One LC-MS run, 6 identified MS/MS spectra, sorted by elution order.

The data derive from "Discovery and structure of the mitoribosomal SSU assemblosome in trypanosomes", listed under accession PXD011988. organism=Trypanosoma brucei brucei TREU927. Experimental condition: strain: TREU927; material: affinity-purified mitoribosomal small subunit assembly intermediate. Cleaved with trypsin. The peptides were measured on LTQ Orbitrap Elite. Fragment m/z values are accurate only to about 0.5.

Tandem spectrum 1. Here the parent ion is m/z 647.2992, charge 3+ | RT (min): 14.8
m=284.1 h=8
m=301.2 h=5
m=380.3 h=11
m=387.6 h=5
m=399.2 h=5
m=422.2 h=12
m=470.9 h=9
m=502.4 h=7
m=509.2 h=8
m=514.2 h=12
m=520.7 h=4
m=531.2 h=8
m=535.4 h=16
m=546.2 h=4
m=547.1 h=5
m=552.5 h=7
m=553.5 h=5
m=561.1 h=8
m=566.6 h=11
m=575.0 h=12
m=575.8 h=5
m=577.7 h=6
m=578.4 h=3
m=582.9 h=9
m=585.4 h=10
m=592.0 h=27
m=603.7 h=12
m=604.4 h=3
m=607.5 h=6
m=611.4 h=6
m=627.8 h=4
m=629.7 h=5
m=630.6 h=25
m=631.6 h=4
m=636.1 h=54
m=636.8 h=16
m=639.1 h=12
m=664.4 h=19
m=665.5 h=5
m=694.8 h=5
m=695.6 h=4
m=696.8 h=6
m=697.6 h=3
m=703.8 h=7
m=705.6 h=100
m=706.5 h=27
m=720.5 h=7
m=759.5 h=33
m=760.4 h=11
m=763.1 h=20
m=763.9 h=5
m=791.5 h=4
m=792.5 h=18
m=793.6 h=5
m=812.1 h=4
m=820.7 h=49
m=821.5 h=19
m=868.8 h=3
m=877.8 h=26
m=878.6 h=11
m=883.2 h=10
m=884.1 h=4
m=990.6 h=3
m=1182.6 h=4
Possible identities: {"WNDDPVRQHQELSC(+57.02)R": "very high, 99%"}
Mods: carbamidomethylation on C14
Bonds covered: 9 of 14
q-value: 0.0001
Assigned peaks:
422.2 y3
535.4 y4
664.4 y5
792.5 y6
607.5 y9++
705.6 y11++
470.9 y11+++
763.1 y12++
820.7 y13++
877.8 y14++
585.4 y14+++
301.2 b2
531.2 b4
575.0 b9++
639.1 b10++
759.5 b12++
399.2 b3-NH3
514.2 b4-NH3
665.5 y5 13C
793.6 y6 13C

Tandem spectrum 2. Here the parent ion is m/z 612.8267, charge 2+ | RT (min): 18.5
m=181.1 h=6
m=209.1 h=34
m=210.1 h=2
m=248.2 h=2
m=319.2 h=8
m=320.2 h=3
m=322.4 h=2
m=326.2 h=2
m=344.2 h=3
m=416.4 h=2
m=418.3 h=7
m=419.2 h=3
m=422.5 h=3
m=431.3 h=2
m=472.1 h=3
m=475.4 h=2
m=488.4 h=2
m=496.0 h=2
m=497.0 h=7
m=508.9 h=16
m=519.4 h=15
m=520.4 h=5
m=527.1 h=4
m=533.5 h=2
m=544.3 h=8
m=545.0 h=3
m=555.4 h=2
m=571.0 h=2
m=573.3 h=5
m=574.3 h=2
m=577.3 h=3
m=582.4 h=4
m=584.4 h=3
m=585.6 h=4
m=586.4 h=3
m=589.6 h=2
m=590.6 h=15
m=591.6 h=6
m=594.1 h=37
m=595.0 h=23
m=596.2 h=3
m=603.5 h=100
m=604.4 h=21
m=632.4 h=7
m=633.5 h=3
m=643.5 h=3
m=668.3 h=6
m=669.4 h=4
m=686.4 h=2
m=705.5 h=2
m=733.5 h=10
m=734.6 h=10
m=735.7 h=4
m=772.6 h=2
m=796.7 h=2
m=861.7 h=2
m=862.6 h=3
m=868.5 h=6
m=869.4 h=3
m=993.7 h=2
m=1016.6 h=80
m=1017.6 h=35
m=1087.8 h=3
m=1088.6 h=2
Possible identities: {"HAPFEVQQLR": "very high, 98%"}
Mods: none
Bonds covered: 5 of 9
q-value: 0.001
Assigned peaks:
416.4 y3
643.5 y5
772.6 y6
1016.6 y8
508.9 y8++
1087.8 y9
209.1 b2
582.4 b5
181.1 a2
603.5 precursor-H2O++
1017.6 y8 13C
1088.6 y9 13C

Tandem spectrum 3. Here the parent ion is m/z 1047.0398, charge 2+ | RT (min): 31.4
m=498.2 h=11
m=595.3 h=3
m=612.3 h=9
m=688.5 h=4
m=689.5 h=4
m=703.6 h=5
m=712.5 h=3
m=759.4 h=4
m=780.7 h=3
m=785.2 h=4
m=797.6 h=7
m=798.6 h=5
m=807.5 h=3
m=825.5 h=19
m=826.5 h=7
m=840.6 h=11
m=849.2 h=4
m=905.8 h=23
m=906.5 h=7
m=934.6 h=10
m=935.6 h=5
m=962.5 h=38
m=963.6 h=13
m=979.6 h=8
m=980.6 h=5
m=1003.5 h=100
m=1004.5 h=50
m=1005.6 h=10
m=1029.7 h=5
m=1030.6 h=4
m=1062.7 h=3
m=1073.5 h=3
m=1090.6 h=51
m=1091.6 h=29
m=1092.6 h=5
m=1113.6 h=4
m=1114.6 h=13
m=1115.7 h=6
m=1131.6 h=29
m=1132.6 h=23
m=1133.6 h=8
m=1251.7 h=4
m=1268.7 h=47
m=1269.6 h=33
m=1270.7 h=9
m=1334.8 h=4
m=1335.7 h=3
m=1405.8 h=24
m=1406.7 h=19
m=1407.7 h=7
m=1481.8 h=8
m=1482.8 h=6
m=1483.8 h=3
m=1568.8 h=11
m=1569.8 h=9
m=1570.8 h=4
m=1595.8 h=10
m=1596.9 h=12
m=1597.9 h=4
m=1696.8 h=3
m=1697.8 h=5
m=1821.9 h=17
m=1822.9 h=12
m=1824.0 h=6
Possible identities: {"AVIIQYHHQPFFNPEPR": "very high, 99%"}
Mods: none
Bonds covered: 12 of 16
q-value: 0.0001
Assigned peaks:
498.2 y4
612.3 y5
759.4 y6
906.5 y7
1003.5 y8
1131.6 y9
1268.7 y10
1405.8 y11
703.6 y11++
1568.8 y12
1696.8 y13
905.8 y14++
688.5 b6
825.5 b7
962.5 b8
1090.6 b9
1334.8 b11
1481.8 b12
1595.8 b13
1821.9 b15
595.3 y5-NH3
1113.6 y9-H2O
1114.6 y9-NH3
1251.7 y10-NH3
807.5 b7-H2O
1073.5 b9-NH3
797.6 a7
934.6 a8
1062.7 a9
826.5 b7 13C
963.6 b8 13C
1004.5 y8 13C
1091.6 b9 13C
1115.7 y9-NH3 13C
1132.6 y9 13C
1269.6 y10 13C
1335.7 b11 13C
1406.7 y11 13C
1482.8 b12 13C
1569.8 y12 13C
1596.9 b13 13C
1822.9 b15 13C

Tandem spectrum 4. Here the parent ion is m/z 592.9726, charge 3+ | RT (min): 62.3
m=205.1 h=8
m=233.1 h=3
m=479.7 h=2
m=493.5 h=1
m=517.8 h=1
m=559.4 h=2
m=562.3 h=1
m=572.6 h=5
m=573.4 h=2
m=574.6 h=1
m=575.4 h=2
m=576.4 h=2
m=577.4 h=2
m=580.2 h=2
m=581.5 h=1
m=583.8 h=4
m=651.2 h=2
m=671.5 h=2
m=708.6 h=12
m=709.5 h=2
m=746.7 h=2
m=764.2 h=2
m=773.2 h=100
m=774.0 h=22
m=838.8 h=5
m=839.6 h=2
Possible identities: {"TMEDIIVALANDSEKK": "high, 90%"}
Mods: none
Bonds covered: 3 of 15
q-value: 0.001
Assigned peaks:
708.6 y13++
773.2 y14++
838.8 y15++
559.4 y15+++
233.1 b2
205.1 a2

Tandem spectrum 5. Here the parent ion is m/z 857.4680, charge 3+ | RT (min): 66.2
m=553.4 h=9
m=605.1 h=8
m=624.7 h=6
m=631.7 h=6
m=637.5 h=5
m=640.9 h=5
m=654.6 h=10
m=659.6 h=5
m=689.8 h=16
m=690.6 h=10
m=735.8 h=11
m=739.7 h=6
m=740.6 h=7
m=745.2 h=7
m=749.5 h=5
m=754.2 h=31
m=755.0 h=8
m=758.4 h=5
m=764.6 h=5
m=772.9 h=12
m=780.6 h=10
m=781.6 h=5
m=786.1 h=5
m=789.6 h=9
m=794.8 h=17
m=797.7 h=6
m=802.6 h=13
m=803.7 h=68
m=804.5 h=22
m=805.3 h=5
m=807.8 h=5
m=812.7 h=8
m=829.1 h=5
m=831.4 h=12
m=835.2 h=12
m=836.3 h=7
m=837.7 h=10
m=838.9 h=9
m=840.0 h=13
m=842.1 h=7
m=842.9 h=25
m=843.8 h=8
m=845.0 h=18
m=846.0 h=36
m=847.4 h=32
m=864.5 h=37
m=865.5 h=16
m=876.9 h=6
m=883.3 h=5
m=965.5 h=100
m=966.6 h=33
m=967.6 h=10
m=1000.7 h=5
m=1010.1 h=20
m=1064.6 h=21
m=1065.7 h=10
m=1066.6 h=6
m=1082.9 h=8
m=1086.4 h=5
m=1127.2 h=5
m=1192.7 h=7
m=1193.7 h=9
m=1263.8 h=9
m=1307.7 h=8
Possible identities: {"GRPIVLQSLDEVAQVTPTISFSGR": "high, 90%"}
Mods: none
Bonds covered: 8 of 23
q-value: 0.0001
Assigned peaks:
553.4 y5
864.5 y8
965.5 y9
1064.6 y10
1192.7 y11
1263.8 y12
764.6 b7
605.1 b11++
1307.7 b12
654.6 b12++
689.8 b13++
754.2 b14++
803.7 b15++
749.5 y7-H2O
847.4 y8-NH3
845.0 b16-H2O++
865.5 y8 13C
966.6 y9 13C
1065.7 y10 13C

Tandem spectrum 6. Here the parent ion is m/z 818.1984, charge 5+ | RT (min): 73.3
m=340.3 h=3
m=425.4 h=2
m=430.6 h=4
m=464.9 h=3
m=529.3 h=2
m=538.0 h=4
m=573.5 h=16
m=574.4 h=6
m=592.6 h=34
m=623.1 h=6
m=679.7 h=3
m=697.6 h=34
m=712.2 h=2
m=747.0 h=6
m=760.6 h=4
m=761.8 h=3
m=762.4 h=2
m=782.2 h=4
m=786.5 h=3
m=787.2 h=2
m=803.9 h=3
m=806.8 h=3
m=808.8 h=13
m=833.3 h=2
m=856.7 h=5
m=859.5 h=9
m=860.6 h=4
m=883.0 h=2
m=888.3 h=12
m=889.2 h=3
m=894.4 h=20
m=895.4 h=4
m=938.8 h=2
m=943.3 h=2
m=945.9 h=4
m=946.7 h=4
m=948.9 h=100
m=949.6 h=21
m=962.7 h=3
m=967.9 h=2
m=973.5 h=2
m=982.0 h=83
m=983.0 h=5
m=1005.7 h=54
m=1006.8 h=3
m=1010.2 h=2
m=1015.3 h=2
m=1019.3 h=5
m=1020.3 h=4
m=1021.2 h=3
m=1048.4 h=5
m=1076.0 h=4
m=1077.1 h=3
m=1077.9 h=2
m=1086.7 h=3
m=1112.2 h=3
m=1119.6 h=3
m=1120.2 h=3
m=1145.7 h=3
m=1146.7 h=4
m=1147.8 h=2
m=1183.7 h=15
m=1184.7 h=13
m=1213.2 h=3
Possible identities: {"NPQYSLGVSQAVYDAADASLFDPENVHRLENAMTHVK": "high, 90%"}
Mods: none
Bonds covered: 9 of 36
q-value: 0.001
Assigned peaks:
888.3 y15++
808.8 y21+++
894.4 y24+++
948.9 y25+++
340.3 b3
760.6 b7
859.5 b8
946.7 b9
1145.7 b11
573.5 b5-NH3 or b11++
860.6 b8 13C